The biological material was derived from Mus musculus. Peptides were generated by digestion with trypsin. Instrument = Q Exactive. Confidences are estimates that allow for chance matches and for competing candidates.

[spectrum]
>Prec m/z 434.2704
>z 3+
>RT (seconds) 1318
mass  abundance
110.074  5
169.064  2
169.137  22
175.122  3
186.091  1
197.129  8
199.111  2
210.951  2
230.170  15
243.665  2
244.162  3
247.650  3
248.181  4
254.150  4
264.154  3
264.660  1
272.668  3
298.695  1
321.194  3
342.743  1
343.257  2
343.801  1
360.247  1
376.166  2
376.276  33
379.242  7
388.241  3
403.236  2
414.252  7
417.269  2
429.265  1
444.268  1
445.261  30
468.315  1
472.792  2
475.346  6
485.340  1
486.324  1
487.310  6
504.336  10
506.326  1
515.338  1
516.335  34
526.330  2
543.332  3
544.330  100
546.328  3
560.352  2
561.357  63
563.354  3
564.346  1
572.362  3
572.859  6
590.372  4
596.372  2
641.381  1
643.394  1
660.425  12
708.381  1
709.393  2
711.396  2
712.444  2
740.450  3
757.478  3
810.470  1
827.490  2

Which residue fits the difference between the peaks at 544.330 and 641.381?
The residue matching the gap of 97.051 is proline (P), residue mass 97.053.

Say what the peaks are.
* 197.129 = int. VP
* 230.170 = cleaved tag
* 254.150 = int. GVP
* 272.668 = y3-NH3^2
* 360.247 = a2
* 376.276 = y1
* 379.242 = y5^2
* 388.241 = b2
* 417.269 = a3
* 445.261 = b3
* 486.324 = y2-H2O
* 487.310 = y2-NH3
* 504.336 = y2
* 516.335 = a4
* 544.330 = b4
* 561.357 = y3
* 641.381 = b5
* 643.394 = y4-NH3
* 660.425 = y4
* 740.450 = b6
* 757.478 = y5

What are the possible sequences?
[TMT6plex]-GTGVPVGQK[TMT6plex]
Chance of being right: 0.99

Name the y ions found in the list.
y1, y2, y3, y4 and y5.

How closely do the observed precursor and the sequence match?
m/z (calc) = 434.2712; error = -1.7 ppm.

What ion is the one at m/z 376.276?
m/z 376.276: y1, the last residue (K), charge 1+.

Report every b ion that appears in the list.
b2, b3, b4, b5 and b6.